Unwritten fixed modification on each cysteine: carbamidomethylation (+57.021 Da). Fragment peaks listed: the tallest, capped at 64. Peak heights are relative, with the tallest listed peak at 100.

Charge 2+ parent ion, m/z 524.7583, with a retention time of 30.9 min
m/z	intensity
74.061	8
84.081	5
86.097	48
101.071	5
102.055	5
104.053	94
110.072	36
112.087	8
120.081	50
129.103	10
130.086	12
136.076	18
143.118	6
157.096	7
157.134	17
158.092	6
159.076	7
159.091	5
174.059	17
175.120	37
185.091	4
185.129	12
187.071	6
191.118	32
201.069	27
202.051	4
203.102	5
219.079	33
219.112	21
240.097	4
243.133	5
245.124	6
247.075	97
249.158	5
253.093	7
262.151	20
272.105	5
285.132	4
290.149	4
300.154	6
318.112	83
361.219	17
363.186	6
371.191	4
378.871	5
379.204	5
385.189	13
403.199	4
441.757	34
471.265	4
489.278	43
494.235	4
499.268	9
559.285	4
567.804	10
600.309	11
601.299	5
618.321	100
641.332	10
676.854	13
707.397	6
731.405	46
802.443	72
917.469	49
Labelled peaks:
175.12: y1 +R
262.15: y2 +S
361.22: y3 +V
489.28: y4 +Q
618.32: y5 +E
731.41: y6 +L
802.44: y7 +A
917.47: y8 +D
247.08: b2 +MD
318.11: b3 +A
158.09: y1-NH3
245.12: y2-NH3
471.27: y4-H2O
600.31: y5-H2O
601.30: y5-NH3
219.08: a2
157.13: internal-AL-CO
159.08: internal-DA-CO
185.13: internal-AL
187.07: internal-DA
243.13: internal-LE
300.15: internal-DAL
371.19: internal-LEQ
86.10: imm L/I
101.07: imm Q
102.06: imm E
104.05: imm M
112.09: imm R-NH3
Proposed peptide: MDALEQVSR
Certainty: almost certain
Monoisotopic mass: 1047.5019 Da
Backbone bonds with an ion: 8 of 8
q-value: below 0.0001
Source protein: Beta-lactamase-related domain-containing protein (FRAAL1170, Q0RRI7)
Taxon: Frankia alni
Neutral mass: 1047.502 Da
Stretches of unproven order: none

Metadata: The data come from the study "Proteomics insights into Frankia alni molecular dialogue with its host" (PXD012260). Biological source: Frankia alni ACN14a. Sample details: strain: ACN14a. The protease here was trypsin. Tandem mass spectra were obtained on Q Exactive.